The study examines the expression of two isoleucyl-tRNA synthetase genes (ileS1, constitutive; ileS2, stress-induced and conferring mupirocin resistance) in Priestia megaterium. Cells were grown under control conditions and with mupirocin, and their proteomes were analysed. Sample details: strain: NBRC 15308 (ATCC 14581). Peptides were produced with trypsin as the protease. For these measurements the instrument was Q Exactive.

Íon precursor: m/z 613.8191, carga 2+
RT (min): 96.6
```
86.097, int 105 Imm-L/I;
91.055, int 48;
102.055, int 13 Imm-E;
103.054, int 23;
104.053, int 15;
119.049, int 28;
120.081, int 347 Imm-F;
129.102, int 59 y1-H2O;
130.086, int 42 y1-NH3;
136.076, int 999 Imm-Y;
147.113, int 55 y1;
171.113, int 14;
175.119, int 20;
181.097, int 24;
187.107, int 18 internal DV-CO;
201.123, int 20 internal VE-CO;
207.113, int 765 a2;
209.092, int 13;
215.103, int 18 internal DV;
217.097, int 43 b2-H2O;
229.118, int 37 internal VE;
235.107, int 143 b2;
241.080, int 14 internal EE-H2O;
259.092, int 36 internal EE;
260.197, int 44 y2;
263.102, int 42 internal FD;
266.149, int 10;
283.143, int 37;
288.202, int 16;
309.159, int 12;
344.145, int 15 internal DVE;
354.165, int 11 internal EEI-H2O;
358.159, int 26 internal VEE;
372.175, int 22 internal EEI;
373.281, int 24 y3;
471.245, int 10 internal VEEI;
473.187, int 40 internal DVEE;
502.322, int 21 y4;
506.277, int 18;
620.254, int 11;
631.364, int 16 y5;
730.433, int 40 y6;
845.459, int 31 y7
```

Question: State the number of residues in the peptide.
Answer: A total of 10 residues.

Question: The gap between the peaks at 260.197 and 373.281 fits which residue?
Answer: A gap of 113.084 fits leucine or isoleucine (L/I), residue mass 113.084.

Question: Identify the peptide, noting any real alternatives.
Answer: AYFDVEEILK
ID confidence: firm
Not ruled out: none found